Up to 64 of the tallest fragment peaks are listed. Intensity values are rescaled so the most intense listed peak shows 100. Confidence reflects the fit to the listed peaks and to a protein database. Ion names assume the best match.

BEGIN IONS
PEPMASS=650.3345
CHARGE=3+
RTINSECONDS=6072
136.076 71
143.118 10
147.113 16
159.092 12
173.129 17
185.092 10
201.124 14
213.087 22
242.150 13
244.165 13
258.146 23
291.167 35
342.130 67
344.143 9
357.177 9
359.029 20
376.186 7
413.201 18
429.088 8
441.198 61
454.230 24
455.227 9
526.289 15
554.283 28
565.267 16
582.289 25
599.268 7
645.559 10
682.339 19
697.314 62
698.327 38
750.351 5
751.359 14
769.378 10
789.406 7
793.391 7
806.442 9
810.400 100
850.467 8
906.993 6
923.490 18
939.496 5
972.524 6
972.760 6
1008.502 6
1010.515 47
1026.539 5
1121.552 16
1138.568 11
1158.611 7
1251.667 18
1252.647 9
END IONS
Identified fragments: y1+ = 147.11, y3+ = 291.17, y4+ = 454.23, y5+ = 582.29, y6+ = 697.31, y7+ = 810.40, y8+ = 923.49, y9+ = 1010.52, y10+ = 1138.57, y11+ = 1251.67, b3+ = 258.15, b6+ = 599.27, b7+ = 698.33, y5-NH3+ = 565.27, y10-NH3+ = 1121.55, b10-H2O+ = 1008.50, SI-CO internal = 173.13, PD-CO internal = 185.09, SI internal = 201.12, PD internal = 213.09, LQ internal = 242.15, PDE internal = 342.13, DEV internal = 344.14, LDQ internal = 357.18, PDEV internal = 441.20, PDEVL internal = 554.28, PDEVLQ internal = 682.34, imm(Y) = 136.08
Proposed peptide: SGIPDEVLQSILDQYSGK [firm]
Precursor mass error: +1.4 ppm
Matched intensity: 78%
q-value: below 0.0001
Order not fixed by the main ion series: S1-I3, P4-E6, S16-G17

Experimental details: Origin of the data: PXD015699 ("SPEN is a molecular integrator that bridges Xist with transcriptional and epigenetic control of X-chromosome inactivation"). Organism of origin: Mus musculus. Recorded for this sample: material: nuclear extract; extract: GFP-trap immunoprecipitate. The proteins had been digested by trypsin. Fragmentation: HCD; instrument: Q Exactive HF-X.